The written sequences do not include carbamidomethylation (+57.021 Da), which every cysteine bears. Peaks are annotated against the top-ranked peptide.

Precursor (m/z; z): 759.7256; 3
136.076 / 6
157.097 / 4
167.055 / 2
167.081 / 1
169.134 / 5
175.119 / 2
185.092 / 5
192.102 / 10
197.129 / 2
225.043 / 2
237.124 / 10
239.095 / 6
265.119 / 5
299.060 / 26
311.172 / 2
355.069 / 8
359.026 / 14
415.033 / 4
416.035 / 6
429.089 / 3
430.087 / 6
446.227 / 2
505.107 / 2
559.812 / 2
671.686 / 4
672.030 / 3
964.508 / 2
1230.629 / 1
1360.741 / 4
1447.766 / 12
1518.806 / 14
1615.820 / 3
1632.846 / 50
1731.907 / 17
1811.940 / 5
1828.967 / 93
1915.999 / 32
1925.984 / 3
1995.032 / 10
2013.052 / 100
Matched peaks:
mz,ion
175.119,y1
559.812,y10^2
1360.741,y12
1447.766,y13
1518.806,y14
1632.846,y15
1731.907,y16
1828.967,y17
1915.999,y18
2013.052,y19
671.686,y19^3
265.119,b2
1230.629,y11-NH3
1615.820,y15-NH3
1811.940,y17-NH3
1995.032,y19-H2O
237.124,a2
157.097,int PS-CO
167.081,int PS-H2O
169.134,int PV-CO
185.092,int PS
197.129,int PV
311.172,int PVN
136.076,immonium Y
Proposed sequence: YTPSPVNASLENLGGGEFLRR, 0.99
Modified residues: none
Formula: C100H157N29O32
Calculated mass: 2276.1549 Da
Precursor error: +0.0 ppm
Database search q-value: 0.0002
Precursor neutral mass: 2276.155 Da

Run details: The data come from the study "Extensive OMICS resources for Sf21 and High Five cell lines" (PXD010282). Organisms in this study: Spodoptera frugiperda and Trichoplusia ni. Conditions of this sample: strain: High Five; material: cells; extract: tryptic peptides, high pH reversed-phase prefractionated; method: MaxQuant Andromeda peak list, HCD FTMS. The peptides come from proteins digested with trypsin. Fragments with a clear isotope pattern were recalculated as singly charged ions.